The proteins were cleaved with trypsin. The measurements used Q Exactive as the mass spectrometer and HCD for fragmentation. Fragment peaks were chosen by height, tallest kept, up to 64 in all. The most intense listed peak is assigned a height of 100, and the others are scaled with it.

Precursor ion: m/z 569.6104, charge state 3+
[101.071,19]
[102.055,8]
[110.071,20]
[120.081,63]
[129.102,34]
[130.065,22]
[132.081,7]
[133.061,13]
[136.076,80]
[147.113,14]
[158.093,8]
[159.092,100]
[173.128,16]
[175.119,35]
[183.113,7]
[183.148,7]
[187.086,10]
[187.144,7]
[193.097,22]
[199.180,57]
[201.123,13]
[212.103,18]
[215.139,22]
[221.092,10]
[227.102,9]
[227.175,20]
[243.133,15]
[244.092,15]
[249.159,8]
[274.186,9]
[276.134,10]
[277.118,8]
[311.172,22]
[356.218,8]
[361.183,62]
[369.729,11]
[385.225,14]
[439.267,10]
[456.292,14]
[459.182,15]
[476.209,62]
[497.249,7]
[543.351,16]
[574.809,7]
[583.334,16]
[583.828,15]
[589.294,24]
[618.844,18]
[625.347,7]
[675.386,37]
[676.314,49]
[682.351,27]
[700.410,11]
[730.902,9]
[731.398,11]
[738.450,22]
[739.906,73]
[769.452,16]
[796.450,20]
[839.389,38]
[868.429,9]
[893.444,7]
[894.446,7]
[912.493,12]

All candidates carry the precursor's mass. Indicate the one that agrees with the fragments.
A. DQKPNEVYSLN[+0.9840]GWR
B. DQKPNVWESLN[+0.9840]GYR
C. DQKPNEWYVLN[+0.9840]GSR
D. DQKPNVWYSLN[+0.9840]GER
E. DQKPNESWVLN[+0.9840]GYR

Answer: D, DQKPNVWYSLN[+0.9840]GER. Totals of matched b and y ions: 2 for A, 5 for B, 2 for C, 8 for D and 2 for E.

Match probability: 99%
Matched peaks: 159.092: immonium W; 136.076: immonium Y; 476.209: y4; 361.183: y3; 839.389: y7; 175.119: y1; 682.351: b6; 589.294: y5; 311.172: int(PNV); 101.071: immonium Q; 244.092: b2; 459.182: y4-NH3; 439.267: int(KPNV); 868.429: b7; 158.093: y1-NH3; 102.055: immonium E; 497.249: int(PNVW)